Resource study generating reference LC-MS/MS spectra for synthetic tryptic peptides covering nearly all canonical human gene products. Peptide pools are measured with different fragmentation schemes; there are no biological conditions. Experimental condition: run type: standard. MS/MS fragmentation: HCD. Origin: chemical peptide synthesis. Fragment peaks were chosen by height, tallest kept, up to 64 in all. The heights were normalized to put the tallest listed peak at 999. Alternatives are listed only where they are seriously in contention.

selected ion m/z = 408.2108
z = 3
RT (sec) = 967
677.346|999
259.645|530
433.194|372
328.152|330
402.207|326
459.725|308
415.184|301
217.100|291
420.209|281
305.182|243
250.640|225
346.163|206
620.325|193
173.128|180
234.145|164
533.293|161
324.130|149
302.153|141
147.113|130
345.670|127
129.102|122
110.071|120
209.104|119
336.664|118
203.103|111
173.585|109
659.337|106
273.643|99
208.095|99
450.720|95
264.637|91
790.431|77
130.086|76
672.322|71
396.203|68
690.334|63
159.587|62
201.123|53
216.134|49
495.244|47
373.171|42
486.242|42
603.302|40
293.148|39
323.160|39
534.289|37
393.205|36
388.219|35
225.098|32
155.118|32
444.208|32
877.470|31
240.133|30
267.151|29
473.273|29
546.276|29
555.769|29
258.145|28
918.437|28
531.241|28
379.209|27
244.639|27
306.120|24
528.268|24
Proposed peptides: {"HAHSLGSLDASK": "99%"}
Elemental formula: C51H83N17O18 | Intensity explained: 78% | Backbone bonds with an ion: 10 of 11 | Observed mass: 1221.611 Da | Residues whose order the peaks leave open: H1-A2
Labelled peaks:
110.071 → imm(H)
129.102 → y1-H2O
130.086 → y1-NH3
147.113 → y1
173.128 → internal SL-CO
173.585 → b3 2+
201.123 → internal SL
208.095 → b4-H2O 2+
209.104 → b2
216.134 → y2-H2O
217.100 → b4 2+
225.098 → internal HS
234.145 → y2
258.145 → y5-H2O 2+
264.637 → b5-H2O 2+
267.151 → y5 2+
273.643 → b5 2+
293.148 → b6-H2O 2+
302.153 → b6 2+
305.182 → y3
328.152 → b3-H2O
336.664 → b7-H2O 2+
345.670 → b7 2+
346.163 → b3
373.171 → internal GSLD
393.205 → b8-H2O 2+
415.184 → b4-H2O
420.209 → y4
433.194 → b4
450.720 → b9-H2O 2+
459.725 → b9 2+
486.242 → b10-H2O 2+
495.244 → b10 2+
528.268 → b5-H2O
533.293 → y5
546.276 → b5
603.302 → b6
620.325 → y6
659.337 → y7-H2O
672.322 → b7-H2O
677.346 → y7
690.334 → b7
790.431 → y8
877.470 → y9
918.437 → b9